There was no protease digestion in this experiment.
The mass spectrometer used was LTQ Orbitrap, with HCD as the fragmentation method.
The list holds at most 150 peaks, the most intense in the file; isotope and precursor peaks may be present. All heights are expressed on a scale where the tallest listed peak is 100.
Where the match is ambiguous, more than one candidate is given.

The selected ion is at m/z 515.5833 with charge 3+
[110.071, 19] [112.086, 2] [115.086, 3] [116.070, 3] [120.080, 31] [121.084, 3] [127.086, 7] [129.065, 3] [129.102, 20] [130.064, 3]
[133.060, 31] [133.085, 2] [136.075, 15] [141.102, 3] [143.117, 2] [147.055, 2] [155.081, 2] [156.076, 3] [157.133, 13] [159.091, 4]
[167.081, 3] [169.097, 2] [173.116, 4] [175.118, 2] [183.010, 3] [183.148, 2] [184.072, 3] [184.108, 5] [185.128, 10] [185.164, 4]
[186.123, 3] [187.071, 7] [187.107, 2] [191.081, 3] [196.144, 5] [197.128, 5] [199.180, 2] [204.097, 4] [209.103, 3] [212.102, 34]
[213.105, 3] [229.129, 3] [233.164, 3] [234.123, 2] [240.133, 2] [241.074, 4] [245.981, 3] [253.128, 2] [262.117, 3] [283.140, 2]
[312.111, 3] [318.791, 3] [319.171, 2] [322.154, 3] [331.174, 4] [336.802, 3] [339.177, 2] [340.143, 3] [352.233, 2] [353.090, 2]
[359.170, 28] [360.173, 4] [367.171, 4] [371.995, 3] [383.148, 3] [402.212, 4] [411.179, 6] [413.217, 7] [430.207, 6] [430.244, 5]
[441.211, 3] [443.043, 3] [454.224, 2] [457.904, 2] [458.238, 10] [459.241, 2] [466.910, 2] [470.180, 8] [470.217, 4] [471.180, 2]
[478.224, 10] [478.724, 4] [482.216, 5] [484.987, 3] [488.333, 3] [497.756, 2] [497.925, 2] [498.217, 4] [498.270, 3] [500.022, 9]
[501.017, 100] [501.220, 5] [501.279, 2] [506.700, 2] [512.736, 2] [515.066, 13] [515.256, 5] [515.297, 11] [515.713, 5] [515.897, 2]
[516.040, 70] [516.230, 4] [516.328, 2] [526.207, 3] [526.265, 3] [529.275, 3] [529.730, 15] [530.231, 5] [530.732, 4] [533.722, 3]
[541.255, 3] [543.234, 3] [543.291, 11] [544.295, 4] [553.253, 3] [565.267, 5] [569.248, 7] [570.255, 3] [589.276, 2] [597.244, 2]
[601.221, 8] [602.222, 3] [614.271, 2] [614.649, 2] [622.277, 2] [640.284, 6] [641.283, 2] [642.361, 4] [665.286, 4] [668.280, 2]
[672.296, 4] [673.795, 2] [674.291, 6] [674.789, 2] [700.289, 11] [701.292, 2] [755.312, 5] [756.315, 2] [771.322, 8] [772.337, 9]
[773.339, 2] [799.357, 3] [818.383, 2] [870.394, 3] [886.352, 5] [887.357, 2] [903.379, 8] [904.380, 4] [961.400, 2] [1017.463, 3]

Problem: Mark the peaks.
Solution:
133.060: y1 +N
204.097: y2 +A
543.234: y5 +HCV
614.271: y6 +A
772.337: y8 +SA
903.379: y9 +M
185.128: b2 +IA
543.291: b5 +PNF
642.361: b6 +V
187.071: y2-NH3
526.207: y5-NH3
597.244: y6-NH3
668.280: y7-NH3
755.312: y8-NH3
886.352: y9-NH3
672.296: y13-NH3(2+)
526.265: b5-NH3
157.133: a2
515.297: a5
283.140: APN internal
312.111: AHC internal
340.143: HCV internal
359.170: PNF internal
367.171: SAAH internal
383.148: AAHC internal
411.179: AHCV internal
430.207: APNF internal
458.238: PNFV internal
589.276: PNFVM internal
110.071: Imm-H
120.080: Imm-F
121.084: Imm-F+i
360.173: PNF internal+i
459.241: PNFV internal+i
544.295: b5+i
756.315: y8-NH3+i
773.339: y8+i
887.357: y9-NH3+i
904.380: y9+i

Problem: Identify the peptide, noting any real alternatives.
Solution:
#1 IAPNFVMSAAHCVAN (very high)